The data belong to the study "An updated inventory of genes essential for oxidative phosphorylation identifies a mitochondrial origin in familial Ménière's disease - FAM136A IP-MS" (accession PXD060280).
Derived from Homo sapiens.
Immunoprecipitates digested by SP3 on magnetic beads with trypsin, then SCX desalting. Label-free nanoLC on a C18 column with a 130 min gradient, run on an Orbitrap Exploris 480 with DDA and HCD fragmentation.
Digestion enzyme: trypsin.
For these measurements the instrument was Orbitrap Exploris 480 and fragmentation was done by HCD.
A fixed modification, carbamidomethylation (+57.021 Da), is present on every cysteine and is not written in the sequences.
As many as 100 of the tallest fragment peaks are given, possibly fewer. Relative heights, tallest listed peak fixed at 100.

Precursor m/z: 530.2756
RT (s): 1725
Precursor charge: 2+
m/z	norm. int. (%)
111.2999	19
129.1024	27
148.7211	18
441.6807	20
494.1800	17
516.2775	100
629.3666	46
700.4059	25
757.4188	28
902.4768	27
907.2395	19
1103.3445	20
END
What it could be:
- GTGSGALPSGQK: 0.90
Modifications: none | Calculated monoisotopic mass: 1058.5356 Da | Precursor error: +1.0 ppm | Share of listed intensity explained: 62% | Bonds covered: 4 of 11 | From protein: Neugrin (NGRN, Q9NPE2) | Residues: 246-257 | Protein's organism: Homo sapiens | Observed mass: 1058.537 Da | Stretches of unproven order: G1-S4, P8-K12
Peak annotations: 516.2775 y5; 629.3666 y6; 700.4059 y7; 757.4188 y8; 129.1024 y1-H2O